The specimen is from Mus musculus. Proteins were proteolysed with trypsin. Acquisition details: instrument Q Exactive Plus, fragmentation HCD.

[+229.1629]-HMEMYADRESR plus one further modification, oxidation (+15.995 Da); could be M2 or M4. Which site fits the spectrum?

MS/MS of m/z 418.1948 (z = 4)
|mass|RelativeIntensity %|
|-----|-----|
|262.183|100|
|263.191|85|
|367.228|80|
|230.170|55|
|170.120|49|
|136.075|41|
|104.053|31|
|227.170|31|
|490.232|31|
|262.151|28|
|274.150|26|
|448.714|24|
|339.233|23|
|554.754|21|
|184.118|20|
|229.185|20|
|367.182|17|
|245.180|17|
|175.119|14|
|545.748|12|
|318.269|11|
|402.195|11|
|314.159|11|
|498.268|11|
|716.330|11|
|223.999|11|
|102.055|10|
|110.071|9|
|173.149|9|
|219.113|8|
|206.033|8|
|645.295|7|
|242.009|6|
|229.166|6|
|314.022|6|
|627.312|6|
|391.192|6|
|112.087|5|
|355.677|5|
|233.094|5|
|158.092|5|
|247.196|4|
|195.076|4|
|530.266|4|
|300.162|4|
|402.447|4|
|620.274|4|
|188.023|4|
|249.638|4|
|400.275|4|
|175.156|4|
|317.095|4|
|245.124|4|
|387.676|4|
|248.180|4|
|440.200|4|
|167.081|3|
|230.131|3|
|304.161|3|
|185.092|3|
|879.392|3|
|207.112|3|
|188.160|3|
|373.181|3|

The modification must be on M4, not on M2, to fit b3²⁺ at 314.159, b2 at 498.268 and b3 at 627.312. M4 bears the modification, and the peptide is [+229.1629]-HMEM[+15.9949]YADRESR.

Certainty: 99%
Interpreted peaks: y1 175.119; y2 262.151; y3 391.192; y4²⁺ 274.150; y6²⁺ 367.182; y6³⁺ 245.124; y7²⁺ 448.714; b1 367.228; b1²⁺ 184.118; b2 498.268; b2²⁺ 249.638; b3 627.312; b3²⁺ 314.159; b4²⁺ 387.676; y1-NH3 158.092; y3-H2O 373.181; y4-NH3 530.266; y5-NH3 645.295; y6-NH3 716.330; y7-NH3 879.392; y7-NH3²⁺ 440.200; a1 339.233; precursor-CH4SO⁴⁺ 402.195; imm. E 102.055; imm. M 104.053; imm. H 110.071; imm. R-NH3 112.087; imm. Y 136.075; tag ion 230.170; precursor-CH4SO⁴⁺ M+1 402.447